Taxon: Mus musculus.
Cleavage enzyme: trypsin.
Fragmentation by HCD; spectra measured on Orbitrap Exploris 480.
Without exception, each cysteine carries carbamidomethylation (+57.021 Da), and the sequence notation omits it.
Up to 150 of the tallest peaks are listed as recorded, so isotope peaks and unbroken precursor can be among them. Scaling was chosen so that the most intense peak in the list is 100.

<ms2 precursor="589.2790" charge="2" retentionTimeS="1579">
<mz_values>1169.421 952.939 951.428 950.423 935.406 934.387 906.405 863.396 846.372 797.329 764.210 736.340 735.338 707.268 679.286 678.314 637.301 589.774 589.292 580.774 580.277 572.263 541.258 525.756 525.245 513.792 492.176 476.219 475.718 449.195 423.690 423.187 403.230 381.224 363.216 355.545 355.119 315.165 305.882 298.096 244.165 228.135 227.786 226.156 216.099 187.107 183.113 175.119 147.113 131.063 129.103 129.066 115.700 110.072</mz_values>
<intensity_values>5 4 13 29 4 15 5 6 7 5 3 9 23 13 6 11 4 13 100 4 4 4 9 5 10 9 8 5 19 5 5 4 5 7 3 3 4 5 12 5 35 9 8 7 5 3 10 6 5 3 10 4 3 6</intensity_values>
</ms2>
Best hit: GAVSQGHCHPK (confidence 99%)
Modifications: only the fixed ones; Formula: C48H76N18O15S; Monoisotopic mass: 1176.5458 Da; Intensity explained: 57%; Backbone bonds with an ion: 9 of 10; Protein's organism: Mus musculus; Precursor neutral mass: 1176.543 Da; Cleavage: one end was not made by the enzyme
Ions assigned: H immonium (110.072); b2+ (129.066); y1-H2O+ (129.103); y1+ (147.113); int(VS) (187.107); int(SQ) (216.099); y2-H2O+ (226.156); b3+ (228.135); y2+ (244.165); int(HC) (298.096); b4+ (315.165); int(GHC) (355.119); y3-H2O+ (363.216); y3+ (381.224); y7-NH3++ (423.690); y8++ (475.718); y8++ 13C (476.219); int(GHCH) (492.176); y9++ (525.245); y4+ (541.258); precursor-H2O++ (580.277); precursor-NH3++ (580.774); b7+ (637.301); y5+ (678.314); y6+ (735.338); y6+ 13C (736.340); b8+ (797.329); y7-NH3+ (846.372); y7+ (863.396); a9+ (906.405); b9+ (934.387); y8+ (950.423); y8+ 13C (951.428)